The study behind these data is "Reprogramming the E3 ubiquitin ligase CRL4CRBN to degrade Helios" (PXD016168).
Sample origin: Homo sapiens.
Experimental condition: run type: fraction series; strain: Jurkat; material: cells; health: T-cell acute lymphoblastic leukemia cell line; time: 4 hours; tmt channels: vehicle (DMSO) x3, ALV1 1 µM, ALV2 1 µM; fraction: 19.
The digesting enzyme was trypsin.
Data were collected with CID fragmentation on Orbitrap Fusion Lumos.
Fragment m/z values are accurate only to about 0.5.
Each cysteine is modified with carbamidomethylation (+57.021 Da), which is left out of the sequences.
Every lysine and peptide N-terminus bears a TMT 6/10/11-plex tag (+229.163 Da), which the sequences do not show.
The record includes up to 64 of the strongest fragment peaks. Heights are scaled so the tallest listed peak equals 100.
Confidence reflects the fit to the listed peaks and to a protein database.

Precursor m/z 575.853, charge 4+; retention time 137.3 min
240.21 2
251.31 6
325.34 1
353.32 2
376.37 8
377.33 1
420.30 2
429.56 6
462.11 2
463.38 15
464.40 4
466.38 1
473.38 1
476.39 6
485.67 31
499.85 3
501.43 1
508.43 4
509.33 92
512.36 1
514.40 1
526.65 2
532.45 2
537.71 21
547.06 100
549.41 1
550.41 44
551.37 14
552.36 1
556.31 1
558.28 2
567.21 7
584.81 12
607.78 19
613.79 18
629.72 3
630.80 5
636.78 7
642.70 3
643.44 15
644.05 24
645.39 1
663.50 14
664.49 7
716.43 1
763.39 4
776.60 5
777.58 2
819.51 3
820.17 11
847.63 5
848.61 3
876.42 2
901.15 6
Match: RDPLVQLPHPAALISSK
Confidence: very strong
Alternative assignments: none close
PTMs: only the fixed ones
Calculated monoisotopic mass: 2299.3782 Da
Intensity explained: 76%
Backbone bonds with an ion: 8 of 16
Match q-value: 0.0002
Precursor neutral mass: 2299.383 Da
Peak assignments:
240.21 2 n/a
251.31 6 b2++
325.34 1 n/a
353.32 2 n/a
376.37 8 y1
377.33 1 y1 M+1
420.30 2 n/a
429.56 6 n/a
462.11 2 n/a
463.38 15 y2
464.40 4 y2 M+1
466.38 1 n/a
473.38 1 n/a
476.39 6 n/a
485.67 31 b11+++
499.85 3 n/a
501.43 1 n/a
508.43 4 y8++
509.33 92 b12+++
512.36 1 n/a
514.40 1 n/a
526.65 2 n/a
532.45 2 n/a
537.71 21 n/a
547.06 100 b13+++
549.41 1 n/a
550.41 44 y3
551.37 14 y3 M+1
552.36 1 n/a
556.31 1 n/a
558.28 2 n/a
567.21 7 n/a
584.81 12 b14+++
607.78 19 b15-H2O+++ or b15-NH3+++
613.79 18 b15+++
629.72 3 n/a
630.80 5 n/a
636.78 7 n/a
642.70 3 n/a
643.44 15 b9++
644.05 24 n/a
645.39 1 n/a
663.50 14 y4
664.49 7 y4 M+1
716.43 1 n/a
763.39 4 n/a
776.60 5 y5
777.58 2 y5 M+1
819.51 3 b13++
820.17 11 n/a
847.63 5 y6
848.61 3 y6 M+1
876.42 2 n/a
901.15 6 n/a